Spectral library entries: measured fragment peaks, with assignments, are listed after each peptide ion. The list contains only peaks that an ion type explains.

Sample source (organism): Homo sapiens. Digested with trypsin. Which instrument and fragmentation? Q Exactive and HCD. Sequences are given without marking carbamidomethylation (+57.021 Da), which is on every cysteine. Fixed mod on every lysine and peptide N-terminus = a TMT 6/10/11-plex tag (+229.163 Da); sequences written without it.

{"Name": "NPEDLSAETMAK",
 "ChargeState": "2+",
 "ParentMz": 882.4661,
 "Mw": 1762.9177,
 "masses": [1420.719, 1317.610, 1194.619, 1186.572, 1085.522, 1079.597, 966.510, 885.452, 879.479, 873.955, 808.445, 798.419, 685.336, 679.401, 578.353, 570.307, 455.213, 447.312, 376.275, 344.213, 342.129, 316.218, 230.170],
 "heights": [29, 4, 8, 4, 12, 15, 22, 6, 11, 11, 10, 10, 48, 23, 14, 9, 4, 21, 39, 77, 15, 27, 100],
 "ion": ["y11", "b10", "y9", "b9", "b8", "y8", "y7", "b6", "y6", "p-NH3^2+", "y5", "b5", "b4", "y4", "y3", "b3", "int. PEDL", "y2", "y1", "b1", "int. PED", "a1", "tag ion"]}
Posterior probability: 99%